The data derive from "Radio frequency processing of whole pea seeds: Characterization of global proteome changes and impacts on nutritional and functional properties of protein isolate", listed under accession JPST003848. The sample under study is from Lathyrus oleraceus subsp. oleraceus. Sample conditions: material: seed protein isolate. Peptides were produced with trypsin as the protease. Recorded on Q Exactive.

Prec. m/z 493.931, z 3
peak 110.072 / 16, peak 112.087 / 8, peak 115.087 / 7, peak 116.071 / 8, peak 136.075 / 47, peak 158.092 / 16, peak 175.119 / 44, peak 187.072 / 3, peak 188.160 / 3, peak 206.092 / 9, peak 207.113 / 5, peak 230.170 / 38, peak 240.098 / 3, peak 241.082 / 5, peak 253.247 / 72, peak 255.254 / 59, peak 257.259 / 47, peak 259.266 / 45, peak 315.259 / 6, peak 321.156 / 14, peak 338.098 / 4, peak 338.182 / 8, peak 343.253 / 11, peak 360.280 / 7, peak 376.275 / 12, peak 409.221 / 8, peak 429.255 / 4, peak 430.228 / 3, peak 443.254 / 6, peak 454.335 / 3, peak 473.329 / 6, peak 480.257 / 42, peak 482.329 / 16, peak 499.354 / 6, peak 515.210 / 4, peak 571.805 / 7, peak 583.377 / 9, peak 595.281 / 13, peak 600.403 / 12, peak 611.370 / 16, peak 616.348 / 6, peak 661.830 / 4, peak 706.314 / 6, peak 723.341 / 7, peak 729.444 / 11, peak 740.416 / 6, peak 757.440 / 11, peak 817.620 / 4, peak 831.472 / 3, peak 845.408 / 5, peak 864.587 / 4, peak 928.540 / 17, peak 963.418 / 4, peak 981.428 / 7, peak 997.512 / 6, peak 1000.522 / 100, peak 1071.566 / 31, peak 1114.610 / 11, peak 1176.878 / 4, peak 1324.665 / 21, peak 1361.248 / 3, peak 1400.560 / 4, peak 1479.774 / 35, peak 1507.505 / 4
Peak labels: imm R-NH3 at 112.09; imm Y at 136.08; y1-NH3 at 158.09; y1 at 175.12; int DA at 187.07; cleaved tag at 230.17; a1 at 315.26; y2-NH3 at 321.16; y2 at 338.18; b1 at 343.25; y3 at 409.22; b5++ at 443.25; y4 at 480.26; b2-NH3 at 482.33; b2 at 499.35; b8++ at 571.81; y5 at 595.28; a3 at 600.40; b3-NH3 at 611.37; y6-NH3 at 706.31; y6 at 723.34; a4 at 729.44; b4-NH3 at 740.42; b4 at 757.44; y8-H2O at 963.42; y8 at 981.43; b6 at 1000.52; b7 at 1071.57; prec at 1479.77
Best match: (tmt)-LREEQDAAYR (almost certain)
Mods: a TMT 6/10/11-plex tag on the N-terminus
Formula: C60[13C]4H103N18[15N]O21
Bonds covered: 8 of 9
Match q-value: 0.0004
Source protein: Plant UBX domain-containing protein 10 (KIW84_061458, A0A9D4W2J0)
Location: 308-317
Taxon: Pisum sativum
Precursor neutral mass: 1478.771 Da
Order taken from the database: none